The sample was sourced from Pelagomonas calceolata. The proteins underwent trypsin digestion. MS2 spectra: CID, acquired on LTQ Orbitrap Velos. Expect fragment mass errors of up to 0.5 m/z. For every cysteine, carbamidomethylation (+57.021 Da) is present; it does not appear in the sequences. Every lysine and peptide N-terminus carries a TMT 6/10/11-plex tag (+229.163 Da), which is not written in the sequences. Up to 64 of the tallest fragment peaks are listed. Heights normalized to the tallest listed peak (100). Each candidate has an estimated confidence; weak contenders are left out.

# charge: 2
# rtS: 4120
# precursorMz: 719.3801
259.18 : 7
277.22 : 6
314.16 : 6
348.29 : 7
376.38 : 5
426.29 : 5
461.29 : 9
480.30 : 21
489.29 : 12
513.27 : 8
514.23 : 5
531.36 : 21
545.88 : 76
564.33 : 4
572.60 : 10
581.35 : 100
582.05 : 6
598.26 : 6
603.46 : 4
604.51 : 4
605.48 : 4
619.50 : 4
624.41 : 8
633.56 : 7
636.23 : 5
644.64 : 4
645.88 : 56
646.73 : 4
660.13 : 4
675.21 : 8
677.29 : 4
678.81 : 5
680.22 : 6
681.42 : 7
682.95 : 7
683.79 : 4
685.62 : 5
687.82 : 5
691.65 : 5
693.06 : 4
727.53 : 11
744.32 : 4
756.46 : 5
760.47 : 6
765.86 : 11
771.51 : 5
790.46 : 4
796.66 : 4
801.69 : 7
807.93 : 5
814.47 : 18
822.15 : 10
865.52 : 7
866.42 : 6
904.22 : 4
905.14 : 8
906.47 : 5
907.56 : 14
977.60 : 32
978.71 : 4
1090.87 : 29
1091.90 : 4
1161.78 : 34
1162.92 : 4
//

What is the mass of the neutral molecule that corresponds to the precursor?
1436.746 Da, calculated as (m/z − 1.00728) × 2.

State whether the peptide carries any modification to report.
Nope.

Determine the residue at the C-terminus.
E, that is, glutamate.

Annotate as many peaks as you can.
277.22 y2 +EE
348.29 y3 +A
461.29 y4 +L
624.41 y5 +Y
907.56 y8 +PVS
531.36 b3 +GML
727.53 b5 +PV
814.47 b6 +S
977.60 b7 +Y
1090.87 b8 +L
1161.78 b9 +A
513.27 b3-H2O
978.71 b7 M+1
1091.90 b8 M+1
1162.92 b9 M+1

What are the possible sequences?
GMLPVSYLAEE
ID confidence: 99%
Other contenders: none close

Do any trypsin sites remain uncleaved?
Count: 0.

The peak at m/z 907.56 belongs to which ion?
The identity of the m/z 907.56 peak is y8: the last 8 residues (PVSYLAEE), charge 1+.

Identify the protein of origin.
Uncharacterized protein (PECAL_2P02700, A0A8J2WYW2), residues 738 to 748 (other genes whose proteins hold it: 1).

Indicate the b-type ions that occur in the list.
b3, b5, b6, b7, b8 and b9.